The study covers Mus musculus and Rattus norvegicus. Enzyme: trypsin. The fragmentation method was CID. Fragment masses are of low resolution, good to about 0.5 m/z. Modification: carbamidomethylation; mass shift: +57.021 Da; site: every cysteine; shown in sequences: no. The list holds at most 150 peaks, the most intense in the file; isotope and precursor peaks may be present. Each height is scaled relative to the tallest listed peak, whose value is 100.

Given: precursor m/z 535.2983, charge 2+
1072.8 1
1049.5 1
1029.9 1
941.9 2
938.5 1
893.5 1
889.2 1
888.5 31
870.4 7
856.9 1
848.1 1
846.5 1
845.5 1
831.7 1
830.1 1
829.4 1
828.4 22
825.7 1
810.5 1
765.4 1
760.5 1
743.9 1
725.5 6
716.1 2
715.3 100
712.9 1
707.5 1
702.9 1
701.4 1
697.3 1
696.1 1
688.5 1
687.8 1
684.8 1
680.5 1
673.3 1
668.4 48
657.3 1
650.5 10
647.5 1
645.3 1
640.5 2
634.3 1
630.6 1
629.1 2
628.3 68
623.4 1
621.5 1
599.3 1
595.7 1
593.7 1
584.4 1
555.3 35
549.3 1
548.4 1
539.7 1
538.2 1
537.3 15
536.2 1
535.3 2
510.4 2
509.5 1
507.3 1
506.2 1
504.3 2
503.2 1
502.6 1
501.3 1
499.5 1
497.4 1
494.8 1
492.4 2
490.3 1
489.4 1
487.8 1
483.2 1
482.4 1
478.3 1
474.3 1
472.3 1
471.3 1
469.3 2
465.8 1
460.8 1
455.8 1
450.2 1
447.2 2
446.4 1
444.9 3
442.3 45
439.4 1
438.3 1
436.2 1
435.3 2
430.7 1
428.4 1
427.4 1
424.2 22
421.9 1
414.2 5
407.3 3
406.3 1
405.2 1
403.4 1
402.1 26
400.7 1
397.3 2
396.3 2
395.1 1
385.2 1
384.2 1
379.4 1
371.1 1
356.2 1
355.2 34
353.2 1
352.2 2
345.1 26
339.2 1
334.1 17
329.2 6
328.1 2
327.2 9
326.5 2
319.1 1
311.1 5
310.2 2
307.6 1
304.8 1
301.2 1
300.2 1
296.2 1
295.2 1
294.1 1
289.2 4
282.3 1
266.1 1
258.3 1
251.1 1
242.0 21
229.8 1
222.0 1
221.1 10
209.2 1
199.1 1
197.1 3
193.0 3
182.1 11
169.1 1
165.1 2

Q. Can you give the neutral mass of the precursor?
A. Mass (neutral) 1068.582 Da, computed as (m/z − 1.00728) × 2.

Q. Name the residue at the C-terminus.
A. Tyrosine, written Y.

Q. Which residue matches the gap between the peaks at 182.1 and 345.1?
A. The separation is 163.0, consistent with tyrosine (Y) at residue mass 163.1.

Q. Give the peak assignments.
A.
  182.1 y1
  345.1 y2
  402.1 y3
  628.3 y5
  715.3 y6
  828.4 y7
  242.0 b3
  355.2 b4
  442.3 b5
  555.3 b6
  668.4 b7
  725.5 b8
  888.5 b9
  424.2 b5-H2O
  537.3 b6-H2O
  650.5 b7-H2O
  870.4 b9-H2O
  327.2 a4
  414.2 a5
  356.2 b4 isotope
  538.2 b6-H2O isotope
  629.1 y5 isotope
  829.4 y7 isotope

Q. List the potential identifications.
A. GAILSLLGYY
Est. probability: 99%

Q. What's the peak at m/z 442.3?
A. m/z 442.3 = b5; the first 5 residues (GAILS), charge 1+.

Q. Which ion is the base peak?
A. m/z 715.3 is due to y6, that is, the last 6 residues (SLLGYY), charge 1+.

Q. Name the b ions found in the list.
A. b3, b4, b5, b6, b7, b8 and b9.

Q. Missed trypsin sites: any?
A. No missed sites.